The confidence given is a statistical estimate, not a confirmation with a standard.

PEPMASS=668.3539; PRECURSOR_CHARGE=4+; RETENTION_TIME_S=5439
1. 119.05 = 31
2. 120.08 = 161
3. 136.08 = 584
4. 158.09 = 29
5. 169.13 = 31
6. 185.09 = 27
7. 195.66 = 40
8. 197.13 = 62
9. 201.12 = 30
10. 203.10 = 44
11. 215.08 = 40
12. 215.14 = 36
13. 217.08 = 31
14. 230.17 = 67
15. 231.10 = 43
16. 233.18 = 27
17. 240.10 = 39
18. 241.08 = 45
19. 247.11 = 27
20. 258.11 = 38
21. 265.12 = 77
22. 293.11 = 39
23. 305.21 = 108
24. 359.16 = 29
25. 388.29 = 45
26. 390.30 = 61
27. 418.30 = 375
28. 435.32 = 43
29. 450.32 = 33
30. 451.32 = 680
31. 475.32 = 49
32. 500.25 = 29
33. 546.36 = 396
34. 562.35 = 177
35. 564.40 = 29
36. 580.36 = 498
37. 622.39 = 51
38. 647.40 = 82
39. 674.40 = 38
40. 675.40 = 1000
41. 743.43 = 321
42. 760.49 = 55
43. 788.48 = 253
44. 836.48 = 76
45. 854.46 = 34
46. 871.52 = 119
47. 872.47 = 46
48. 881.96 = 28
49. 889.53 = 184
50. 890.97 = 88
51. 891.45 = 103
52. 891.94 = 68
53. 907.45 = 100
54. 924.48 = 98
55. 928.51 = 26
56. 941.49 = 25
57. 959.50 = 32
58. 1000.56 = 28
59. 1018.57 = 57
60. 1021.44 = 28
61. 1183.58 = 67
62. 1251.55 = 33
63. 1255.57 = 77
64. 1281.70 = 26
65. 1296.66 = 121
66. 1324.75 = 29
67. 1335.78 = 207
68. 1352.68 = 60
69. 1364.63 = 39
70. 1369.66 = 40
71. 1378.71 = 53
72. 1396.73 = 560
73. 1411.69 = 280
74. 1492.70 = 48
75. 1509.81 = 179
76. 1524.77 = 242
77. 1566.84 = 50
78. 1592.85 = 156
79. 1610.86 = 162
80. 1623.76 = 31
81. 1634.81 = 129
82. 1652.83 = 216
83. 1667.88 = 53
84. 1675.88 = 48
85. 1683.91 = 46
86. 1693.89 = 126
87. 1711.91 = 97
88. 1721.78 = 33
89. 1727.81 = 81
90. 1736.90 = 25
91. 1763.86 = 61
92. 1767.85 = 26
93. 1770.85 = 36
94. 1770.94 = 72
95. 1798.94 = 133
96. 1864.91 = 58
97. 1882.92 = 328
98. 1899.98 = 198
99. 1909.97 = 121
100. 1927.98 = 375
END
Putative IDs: {"[TMTpro]-IQEITEQLDITTSEYEK[TMTpro] and a sodium ion in place of a proton (+21.982 Da), position not fixed by the fragments": 0.90}
Measured neutral mass: 2669.386 Da
Marked peaks:
451.32  y1
580.36  y2
743.43  y3
872.47  y4
959.50  y5
1411.69  y9
1524.77  y10
1652.83  y11
1882.92  y13
418.30  b1
546.36  b2
675.40  b3
788.48  b4
889.53  b5
1018.57  b6
1396.73  b9
1509.81  b10
1610.86  b11
1711.91  b12
1798.94  b13
1927.98  b14
562.35  y2-H2O
854.46  y4-H2O
941.49  y5-H2O
1634.81  y11-H2O
1763.86  y12-H2O
1864.91  y13-H2O
871.52  b5-H2O
1000.56  b6-H2O
1378.71  b9-H2O
1592.85  b11-H2O
1693.89  b12-H2O
1909.97  b14-H2O
390.30  a1
647.40  a3
760.49  a4
1683.91  a12
1770.94  a13
1899.98  a14
185.09  internal-TT-H2O
197.13  internal-IT-H2O
203.10  internal-TT
215.14  internal-IT
217.08  internal-SE
231.10  internal-TE
240.10  internal-QE-H2O
258.11  internal-QE
265.12  internal-EY-CO
293.11  internal-EY
359.16  internal-TEQ
136.08  immonium Y
305.21  whole tag

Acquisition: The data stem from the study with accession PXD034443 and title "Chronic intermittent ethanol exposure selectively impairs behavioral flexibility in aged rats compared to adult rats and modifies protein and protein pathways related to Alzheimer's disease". Organism: Rattus norvegicus. Sample details: material: hippocampus; time: young adult (8 weeks old at start); tmt mix: ethanol gavage and water gavage rats; fraction: 20. The protease here was trypsin. For these measurements the instrument was Q Exactive HF.